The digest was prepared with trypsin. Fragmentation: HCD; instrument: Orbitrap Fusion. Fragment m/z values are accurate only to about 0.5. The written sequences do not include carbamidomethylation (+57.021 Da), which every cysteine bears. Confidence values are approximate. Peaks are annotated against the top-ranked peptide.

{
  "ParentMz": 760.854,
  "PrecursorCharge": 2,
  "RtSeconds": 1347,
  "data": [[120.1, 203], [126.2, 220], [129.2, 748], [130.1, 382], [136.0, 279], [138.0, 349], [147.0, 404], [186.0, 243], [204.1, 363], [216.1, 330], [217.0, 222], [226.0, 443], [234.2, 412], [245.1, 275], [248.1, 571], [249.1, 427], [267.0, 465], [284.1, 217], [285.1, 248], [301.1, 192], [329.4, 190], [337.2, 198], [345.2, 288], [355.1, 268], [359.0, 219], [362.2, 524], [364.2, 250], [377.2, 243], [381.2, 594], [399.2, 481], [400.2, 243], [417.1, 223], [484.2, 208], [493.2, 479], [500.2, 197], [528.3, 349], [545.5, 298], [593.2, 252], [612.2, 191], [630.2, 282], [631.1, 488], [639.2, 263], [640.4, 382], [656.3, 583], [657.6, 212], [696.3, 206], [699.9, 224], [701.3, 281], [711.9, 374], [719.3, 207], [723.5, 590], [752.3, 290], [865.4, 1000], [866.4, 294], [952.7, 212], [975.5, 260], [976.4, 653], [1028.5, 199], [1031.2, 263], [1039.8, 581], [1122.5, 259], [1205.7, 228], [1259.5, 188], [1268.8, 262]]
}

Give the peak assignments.
immonium F	120.1
y(1)-18	129.2
y(1)	147.0
a(2)	234.2
b(2)-17	245.1
y(2)	248.1
y(3)-17	345.2
y(3)	362.2
b(6)(2+)	377.2
b(3)-18	381.2
b(3)	399.2
y(4)	493.2
a(4)	500.2
b(4)	528.3
b(5)-17	639.2
y(5)	640.4
b(5)	656.3
y(7)	865.4
y(7)+i	866.4
y(8)-18	975.5
b(8)	1028.5
y(9)	1122.5
y(10)	1259.5

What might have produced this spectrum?
NFHEQPQFMNTK
Probability: 99%
Next best: none in contention

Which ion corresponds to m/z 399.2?
m/z 399.2 is identified as b(3), representing the first 3 residues (NFH), charge 1+.